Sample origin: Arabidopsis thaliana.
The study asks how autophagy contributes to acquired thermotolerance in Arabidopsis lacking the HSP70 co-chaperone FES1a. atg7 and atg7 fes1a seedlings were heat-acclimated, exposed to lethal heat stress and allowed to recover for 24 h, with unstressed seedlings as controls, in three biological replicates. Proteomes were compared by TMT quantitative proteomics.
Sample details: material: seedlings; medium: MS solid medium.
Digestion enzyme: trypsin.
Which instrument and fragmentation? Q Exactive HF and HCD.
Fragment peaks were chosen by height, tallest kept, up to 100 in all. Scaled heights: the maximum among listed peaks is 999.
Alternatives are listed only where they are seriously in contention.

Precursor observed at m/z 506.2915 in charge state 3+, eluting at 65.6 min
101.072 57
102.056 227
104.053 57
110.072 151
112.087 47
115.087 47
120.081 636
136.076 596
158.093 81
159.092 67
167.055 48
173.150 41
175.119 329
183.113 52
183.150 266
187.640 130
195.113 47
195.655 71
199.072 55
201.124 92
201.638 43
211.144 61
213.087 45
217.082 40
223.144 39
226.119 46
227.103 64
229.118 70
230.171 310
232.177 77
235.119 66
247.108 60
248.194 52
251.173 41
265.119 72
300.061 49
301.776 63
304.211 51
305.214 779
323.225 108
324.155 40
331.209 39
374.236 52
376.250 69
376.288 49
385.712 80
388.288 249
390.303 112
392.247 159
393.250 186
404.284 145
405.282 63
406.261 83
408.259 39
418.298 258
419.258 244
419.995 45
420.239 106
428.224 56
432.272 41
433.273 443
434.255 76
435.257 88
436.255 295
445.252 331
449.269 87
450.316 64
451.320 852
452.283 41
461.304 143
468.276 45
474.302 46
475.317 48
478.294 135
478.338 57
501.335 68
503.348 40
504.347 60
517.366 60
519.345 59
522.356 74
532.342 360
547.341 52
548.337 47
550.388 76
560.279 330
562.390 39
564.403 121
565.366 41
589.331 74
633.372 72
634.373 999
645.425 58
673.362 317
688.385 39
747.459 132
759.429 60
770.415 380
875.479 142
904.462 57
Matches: {"(+304.21)-ITDLPLDNGVR": 0.99}
Elemental formula: C60[13C]7H114N16[15N]2O21
Theoretical neutral mass: 1515.8581 Da
Mass error: -3.6 ppm
Matched intensity: 32%
Bond coverage: 9 of 10
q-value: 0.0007
Protein match: Coronatine-insensitive protein 1 (COI1, O04197)
Peaks accounted for:
634.373: b3
305.214: tag ion
770.415: y7
445.252: y4
560.279: y5
175.119: y1
673.362: y6
418.298: b1
747.459: b4
390.303: a1
158.093: y1-NH3
385.712: y7^2
501.335: b2-H2O
519.345: b2
428.224: y4-NH3
112.087: Imm-R-NH3
331.209: y3